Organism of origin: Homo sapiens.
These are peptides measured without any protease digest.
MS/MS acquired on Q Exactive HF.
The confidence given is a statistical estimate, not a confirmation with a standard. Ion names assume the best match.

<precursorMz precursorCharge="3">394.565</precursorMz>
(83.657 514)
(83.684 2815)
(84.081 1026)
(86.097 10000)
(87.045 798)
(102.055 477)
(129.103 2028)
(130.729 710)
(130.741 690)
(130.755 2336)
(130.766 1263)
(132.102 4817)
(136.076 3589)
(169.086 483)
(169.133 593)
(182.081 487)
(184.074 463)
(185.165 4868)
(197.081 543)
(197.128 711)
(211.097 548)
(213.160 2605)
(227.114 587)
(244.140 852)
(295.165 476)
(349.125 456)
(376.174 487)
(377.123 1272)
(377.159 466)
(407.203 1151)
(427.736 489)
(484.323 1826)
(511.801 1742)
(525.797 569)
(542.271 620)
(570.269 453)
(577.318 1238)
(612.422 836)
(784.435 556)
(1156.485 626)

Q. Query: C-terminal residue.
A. L/I (leucine or isoleucine).

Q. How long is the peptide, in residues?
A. Residue count: 9.

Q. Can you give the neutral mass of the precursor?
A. 1180.673 Da, which is the difference m/z − 1.00728 multiplied by 3.

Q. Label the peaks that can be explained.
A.
mz,ion
132.102,y1
484.323,y4
612.422,y5
244.140,b2
407.203,b3
570.269,b4
427.736,b6++
525.797,b8++
213.160,y2-H2O
227.114,b2-NH3
542.271,a4
169.133,PV-CO internal
197.128,PV internal
84.081,Imm-K-NH3
86.097,Imm-L/I
136.076,Imm-Y

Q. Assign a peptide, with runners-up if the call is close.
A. SRYYKRPVL
Estimated probability: 99%

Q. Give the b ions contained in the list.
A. b2, b3, b4, b6 and b8.

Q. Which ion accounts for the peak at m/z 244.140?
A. m/z 244.140: b2, the first 2 residues (SR), charge 1+.

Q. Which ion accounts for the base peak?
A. m/z 86.097 represents Imm-L/I, namely the immonium ion of leucine or isoleucine.

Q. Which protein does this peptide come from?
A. DNA repair endonuclease XPF (ERCC4, Q92889), residues 749 to 757.